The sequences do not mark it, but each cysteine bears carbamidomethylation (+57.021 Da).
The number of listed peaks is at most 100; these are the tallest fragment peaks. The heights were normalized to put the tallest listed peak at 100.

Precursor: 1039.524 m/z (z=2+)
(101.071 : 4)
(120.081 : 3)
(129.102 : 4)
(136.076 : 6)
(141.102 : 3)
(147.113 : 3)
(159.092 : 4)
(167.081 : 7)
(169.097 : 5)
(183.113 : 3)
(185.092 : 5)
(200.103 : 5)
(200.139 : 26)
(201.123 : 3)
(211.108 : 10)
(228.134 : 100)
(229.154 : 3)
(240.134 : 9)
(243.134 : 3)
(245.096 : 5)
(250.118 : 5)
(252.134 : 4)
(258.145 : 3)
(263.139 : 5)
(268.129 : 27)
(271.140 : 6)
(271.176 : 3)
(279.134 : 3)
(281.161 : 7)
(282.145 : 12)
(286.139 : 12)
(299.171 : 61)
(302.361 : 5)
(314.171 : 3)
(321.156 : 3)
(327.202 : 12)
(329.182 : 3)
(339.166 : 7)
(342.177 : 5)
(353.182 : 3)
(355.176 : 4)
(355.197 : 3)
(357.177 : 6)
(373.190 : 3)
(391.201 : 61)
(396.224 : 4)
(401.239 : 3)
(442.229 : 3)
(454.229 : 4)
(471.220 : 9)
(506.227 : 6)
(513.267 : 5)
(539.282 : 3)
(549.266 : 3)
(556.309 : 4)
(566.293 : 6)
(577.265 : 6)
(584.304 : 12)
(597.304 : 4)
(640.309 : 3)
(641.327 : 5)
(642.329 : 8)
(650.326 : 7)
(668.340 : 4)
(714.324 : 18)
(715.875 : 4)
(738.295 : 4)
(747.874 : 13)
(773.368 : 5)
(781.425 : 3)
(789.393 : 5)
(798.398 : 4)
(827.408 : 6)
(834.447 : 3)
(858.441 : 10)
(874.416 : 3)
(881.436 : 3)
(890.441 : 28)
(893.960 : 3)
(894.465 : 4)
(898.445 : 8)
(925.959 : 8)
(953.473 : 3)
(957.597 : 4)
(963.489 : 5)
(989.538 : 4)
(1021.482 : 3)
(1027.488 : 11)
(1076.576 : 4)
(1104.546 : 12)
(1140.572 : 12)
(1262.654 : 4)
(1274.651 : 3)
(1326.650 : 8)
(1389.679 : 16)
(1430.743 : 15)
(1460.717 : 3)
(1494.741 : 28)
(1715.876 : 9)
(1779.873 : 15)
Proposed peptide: NLAPSTPAWLEAIHADPM[Oxidation]K, probability 0.99
Formula: C93H144N24O28S
Theoretical neutral mass: 2077.0303 Da
Bond coverage: 15 of 18
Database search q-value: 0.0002
Protein's organism: Legionella pneumophila
Precursor neutral mass: 2077.033 Da
Explained peaks: 129.102 [y_1-H2O]; 141.102 [internal AP-CO]; 147.113 [y_1]; 159.092 [W immonium]; 167.081 [internal PS-H2O]; 169.097 [internal AP]; 185.092 [internal PS]; 200.139 [a_2]; 211.108 [b_2-NH3]; 228.134 [b_2]; 243.134 [internal LE]; 245.096 [internal PM[Oxidation]]; 268.129 [internal PST-H2O]; 271.176 [a_3]; 281.161 [b_3-H2O]; 282.145 [b_3-NH3]; 286.139 [internal PST]; 299.171 [b_3]; 314.171 [internal LEA]; 327.202 [y_3-CH4SO]; 355.176 [internal PAW]; 357.177 [internal APST]; 373.190 [y_3-H2O]; 391.201 [y_3]; 396.224 [b_4]; 442.229 [y_4-CH4SO]; 454.229 [internal PSTPA]; 506.227 [y_4]; 513.267 [y_5-CH4SO]; 556.309 [a_6]; 566.293 [b_6-H2O]; 577.265 [y_5]; 584.304 [b_6]; 597.304 [internal PAWLE]; 640.309 [internal PSTPAW]; 650.326 [y_6-CH4SO]; 668.340 [internal PAWLEA]; 714.324 [y_6]; 715.875 [y_13-CH4SO++]; 747.874 [y_13++]; 789.393 [y_14-H2O++]; 798.398 [y_14++]; 827.408 [y_7]; 834.447 [y_8-CH4SO]; 858.441 [y_16-CH4SO++]; 890.441 [y_16++]; 893.960 [y_17-CH4SO++]; 894.465 [y_17-CH4SO++ M+1]; 898.445 [y_8]; 925.959 [y_17++]; 963.489 [y_9-CH4SO]; 1027.488 [y_9]; 1076.576 [y_10-CH4SO]; 1140.572 [y_10]; 1262.654 [y_11-CH4SO]; 1326.650 [y_11]; 1430.743 [y_13-CH4SO]; 1494.741 [y_13]; 1715.876 [y_16-CH4SO]; 1779.873 [y_16]

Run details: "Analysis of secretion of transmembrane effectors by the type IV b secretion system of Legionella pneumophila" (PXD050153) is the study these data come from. The sample is from Legionella pneumophila. Digestion of the proteins employed trypsin. Acquisition: HCD on Q Exactive.